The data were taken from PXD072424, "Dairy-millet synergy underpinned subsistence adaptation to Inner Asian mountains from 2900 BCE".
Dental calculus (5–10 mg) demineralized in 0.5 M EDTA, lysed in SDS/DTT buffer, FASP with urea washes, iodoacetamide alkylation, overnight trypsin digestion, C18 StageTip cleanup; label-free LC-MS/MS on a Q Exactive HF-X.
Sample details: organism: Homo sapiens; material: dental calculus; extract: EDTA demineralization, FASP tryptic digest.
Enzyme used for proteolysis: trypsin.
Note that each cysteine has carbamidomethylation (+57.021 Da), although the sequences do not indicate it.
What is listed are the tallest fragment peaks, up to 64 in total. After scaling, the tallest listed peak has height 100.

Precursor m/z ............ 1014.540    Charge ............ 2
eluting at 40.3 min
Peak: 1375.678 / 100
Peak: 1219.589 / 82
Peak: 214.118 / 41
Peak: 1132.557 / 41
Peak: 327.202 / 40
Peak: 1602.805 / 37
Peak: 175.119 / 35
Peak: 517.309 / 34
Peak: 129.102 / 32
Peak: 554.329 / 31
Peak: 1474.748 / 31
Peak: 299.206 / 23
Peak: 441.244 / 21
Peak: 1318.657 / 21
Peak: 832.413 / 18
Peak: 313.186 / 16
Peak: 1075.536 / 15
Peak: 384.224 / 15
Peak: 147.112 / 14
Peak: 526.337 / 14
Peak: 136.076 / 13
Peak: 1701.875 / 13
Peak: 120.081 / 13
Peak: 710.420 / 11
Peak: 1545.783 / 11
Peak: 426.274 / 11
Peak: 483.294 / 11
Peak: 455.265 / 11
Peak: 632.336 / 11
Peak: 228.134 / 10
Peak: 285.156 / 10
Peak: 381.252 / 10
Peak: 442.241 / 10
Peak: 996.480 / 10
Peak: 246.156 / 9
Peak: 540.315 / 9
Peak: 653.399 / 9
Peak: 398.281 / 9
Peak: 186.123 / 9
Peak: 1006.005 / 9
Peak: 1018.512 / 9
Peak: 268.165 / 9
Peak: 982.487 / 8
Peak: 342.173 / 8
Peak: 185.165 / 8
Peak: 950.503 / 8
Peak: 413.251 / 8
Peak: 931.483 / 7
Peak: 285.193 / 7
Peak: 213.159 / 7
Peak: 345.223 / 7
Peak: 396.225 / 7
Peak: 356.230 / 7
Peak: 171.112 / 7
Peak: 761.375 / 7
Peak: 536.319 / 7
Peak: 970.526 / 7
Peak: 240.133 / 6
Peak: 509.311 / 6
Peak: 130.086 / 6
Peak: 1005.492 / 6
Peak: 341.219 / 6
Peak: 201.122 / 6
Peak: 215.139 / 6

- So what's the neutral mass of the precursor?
  2027.065 Da = 2 × (m/z − 1.00728).

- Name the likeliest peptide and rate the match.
  GGVIVGAVGVSGGSVAEDTAVAR (0.99)

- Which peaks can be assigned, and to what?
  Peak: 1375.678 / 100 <y15>
Peak: 1219.589 / 82 <y13>
Peak: 214.118 / 41 <b3>
Peak: 1132.557 / 41 <y12>
Peak: 327.202 / 40 <b4>
Peak: 1602.805 / 37 <y18>
Peak: 175.119 / 35 <y1>
Peak: 517.309 / 34 <y5>
Peak: 129.102 / 32 <unassigned>
Peak: 554.329 / 31 <b7>
Peak: 1474.748 / 31 <y16>
Peak: 299.206 / 23 <a4>
Peak: 441.244 / 21 <unassigned>
Peak: 1318.657 / 21 <y14>
Peak: 832.413 / 18 <y8>
Peak: 313.186 / 16 <unassigned>
Peak: 1075.536 / 15 <y11>
Peak: 384.224 / 15 <unassigned>
Peak: 147.112 / 14 <unassigned>
Peak: 526.337 / 14 <a7>
Peak: 136.076 / 13 <unassigned>
Peak: 1701.875 / 13 <y19>
Peak: 120.081 / 13 <unassigned>
Peak: 710.420 / 11 <b9>
Peak: 1545.783 / 11 <y17>
Peak: 426.274 / 11 <b5>
Peak: 483.294 / 11 <b6>
Peak: 455.265 / 11 <unassigned>
Peak: 632.336 / 11 <y6>
Peak: 228.134 / 10 <int. VGA>
Peak: 285.156 / 10 <int. GAVG>
Peak: 381.252 / 10 <unassigned>
Peak: 442.241 / 10 <unassigned>
Peak: 996.480 / 10 <unassigned>
Peak: 246.156 / 9 <y2>
Peak: 540.315 / 9 <unassigned>
Peak: 653.399 / 9 <b8>
Peak: 398.281 / 9 <unassigned>
Peak: 186.123 / 9 <a3>
Peak: 1006.005 / 9 <unassigned>
Peak: 1018.512 / 9 <y10>
Peak: 268.165 / 9 <unassigned>
Peak: 982.487 / 8 <unassigned>
Peak: 342.173 / 8 <unassigned>
Peak: 185.165 / 8 <int. VI-CO>
Peak: 950.503 / 8 <unassigned>
Peak: 413.251 / 8 <unassigned>
Peak: 931.483 / 7 <y9>
Peak: 285.193 / 7 <unassigned>
Peak: 213.159 / 7 <int. VI>
Peak: 345.223 / 7 <y3>
Peak: 396.225 / 7 <unassigned>
Peak: 356.230 / 7 <unassigned>
Peak: 171.112 / 7 <int. AV>
Peak: 761.375 / 7 <y7>
Peak: 536.319 / 7 <b7-H2O>
Peak: 970.526 / 7 <unassigned>
Peak: 240.133 / 6 <unassigned>
Peak: 509.311 / 6 <unassigned>
Peak: 130.086 / 6 <unassigned>
Peak: 1005.492 / 6 <unassigned>
Peak: 341.219 / 6 <int. IVGA>
Peak: 201.122 / 6 <unassigned>
Peak: 215.139 / 6 <unassigned>